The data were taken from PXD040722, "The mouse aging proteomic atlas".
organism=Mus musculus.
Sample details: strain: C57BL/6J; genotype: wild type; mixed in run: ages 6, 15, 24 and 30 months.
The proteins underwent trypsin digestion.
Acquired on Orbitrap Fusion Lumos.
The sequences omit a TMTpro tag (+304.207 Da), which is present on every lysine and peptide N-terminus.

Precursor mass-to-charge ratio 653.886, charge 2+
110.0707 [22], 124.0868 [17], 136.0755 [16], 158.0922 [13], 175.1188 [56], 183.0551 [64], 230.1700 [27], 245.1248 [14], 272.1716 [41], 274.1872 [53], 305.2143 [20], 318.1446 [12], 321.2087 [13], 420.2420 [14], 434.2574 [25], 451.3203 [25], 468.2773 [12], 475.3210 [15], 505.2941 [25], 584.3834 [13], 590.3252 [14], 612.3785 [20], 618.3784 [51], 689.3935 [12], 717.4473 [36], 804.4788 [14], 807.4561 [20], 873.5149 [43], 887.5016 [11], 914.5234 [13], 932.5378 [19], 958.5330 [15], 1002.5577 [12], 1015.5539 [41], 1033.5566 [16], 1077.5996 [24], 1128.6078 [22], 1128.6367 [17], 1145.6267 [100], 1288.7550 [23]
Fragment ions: y1 +R at 175.12 | y5 at 590.33 | y6 +V at 689.39 | y8 +AL at 873.51 | b1 +E at 434.26 | b2 +A at 505.29 | b3 +L at 618.38 | b4 +V at 717.45 | b5 +S at 804.48 | b6 +Q at 932.54 | y1-NH3 at 158.09 | y2-NH3 at 245.12 | b6-H2O at 914.52 | cleaved tag at 305.21
Suggested sequence: EALVSQLSR - 99%
Calculated monoisotopic mass: 1305.7577 Da; Matched intensity: 35%; Backbone bonds with an ion: 7 of 8; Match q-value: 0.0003; Protein: Myosin-2 (Myh2, G3UW82); Organism: Mus musculus